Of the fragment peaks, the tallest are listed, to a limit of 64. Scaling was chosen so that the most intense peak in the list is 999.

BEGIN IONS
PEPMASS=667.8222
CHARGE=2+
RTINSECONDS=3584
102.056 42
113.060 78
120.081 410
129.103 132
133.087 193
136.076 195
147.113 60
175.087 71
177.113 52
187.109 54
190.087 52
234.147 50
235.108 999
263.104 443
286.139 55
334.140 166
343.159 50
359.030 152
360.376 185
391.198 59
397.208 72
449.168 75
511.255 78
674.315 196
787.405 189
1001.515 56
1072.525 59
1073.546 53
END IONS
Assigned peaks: y1 (147.11); y2 (234.15); y3 (397.21); y4 (511.26); y5 (674.32); y6 (787.41); y9 (1072.53); b2 (263.10); b3 (334.14); b4 (449.17); y1-H2O (129.10); a2 (235.11); internal-ADV (286.14); internal-LYN (391.20); immonium F (120.08); immonium Y (136.08)
What it could be:
- DFADVLYNYSK - 99%
Molecular formula: C62H87N13O20 | Calculated monoisotopic mass: 1333.6190 Da | Precursor error: +8.1 ppm | Order not shown by the fragments: D1-F2

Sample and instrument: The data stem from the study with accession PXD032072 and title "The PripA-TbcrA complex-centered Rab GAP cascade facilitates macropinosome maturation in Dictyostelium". The sample comes from Dictyostelium discoideum. The study identifies the PripA-TbcrA complex acting as a Rab GAP cascade during macropinosome maturation in Dictyostelium. Proteins bound to PripA-GFP were pulled down with anti-GFP beads, separated by SDS-PAGE, and each lane was cut into three slices for LC-MS/MS. Proteins were subjected to digestion with trypsin. Spectra from Q Exactive, fragmentation method HCD.